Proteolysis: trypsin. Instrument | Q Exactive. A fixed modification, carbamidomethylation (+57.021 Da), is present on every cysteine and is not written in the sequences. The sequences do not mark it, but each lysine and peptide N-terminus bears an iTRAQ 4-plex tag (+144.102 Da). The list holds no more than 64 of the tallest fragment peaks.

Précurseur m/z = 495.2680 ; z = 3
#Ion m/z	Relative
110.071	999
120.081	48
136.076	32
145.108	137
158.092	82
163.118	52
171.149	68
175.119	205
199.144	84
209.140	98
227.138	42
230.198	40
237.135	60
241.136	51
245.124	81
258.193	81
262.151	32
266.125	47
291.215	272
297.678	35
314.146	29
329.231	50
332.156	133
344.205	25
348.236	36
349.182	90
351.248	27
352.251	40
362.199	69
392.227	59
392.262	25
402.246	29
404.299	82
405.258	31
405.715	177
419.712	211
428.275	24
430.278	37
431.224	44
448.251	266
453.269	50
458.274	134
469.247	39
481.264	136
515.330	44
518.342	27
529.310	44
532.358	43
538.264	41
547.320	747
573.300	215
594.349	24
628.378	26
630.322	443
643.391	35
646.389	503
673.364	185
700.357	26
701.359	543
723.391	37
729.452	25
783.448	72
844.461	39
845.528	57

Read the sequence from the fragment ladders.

The precursor, m/z 495.2680 with charge state 3+, has neutral mass 1482.782 Da.

Here is the y series, read from the C-terminus and starting from water plus a proton (19.018):
y1 175.119: +156.101 = R
y2 262.151: +87.032 = S
y3 349.182: +87.031 = S
y4 448.251: +99.069 = V
y5 547.320: +99.069 = V
y6 646.389: +99.069 = V
y7 783.448: +137.059 = H
Last y ion to whole peptide (MH+): 700.34 = unidentified residues

b ions read from the N-terminal end; the starting point is a proton (1.007):
b1 258.193: +257.186 = L/I with the terminal +144.10
b2 329.231: +71.038 = A
b3 458.274: +129.043 = E
b4 573.300: +115.026 = D
b5 630.322: +57.022 = G
b6 701.359: +71.037 = A

Result: LAEDGAHVVVSSR, 1482.791 Da (calculated). Note that the steps do not separate L from I.

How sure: near certain, 99%
Peak identities:
110.07 → Imm-H
547.32 → y5
701.36 → b6
646.39 → y6
630.32 → b5
448.25 → y4
573.30 → b4
419.71 → b7 2+
175.12 → y1
673.36 → a6
145.11 → whole tag
458.27 → b3
332.16 → y3-NH3
209.14 → int. HV-CO
349.18 → y3
199.14 → int. VV
158.09 → y1-NH3
258.19 → b1
245.12 → y2-NH3
783.45 → y7
171.15 → int. VV-CO
237.14 → int. HV
392.23 → y7 2+
329.23 → b2
266.13 → int. GAH
529.31 → y5-H2O
431.22 → y4-NH3
230.20 → a1
469.25 → b8 2+
430.28 → a3
262.15 → y2
628.38 → y6-H2O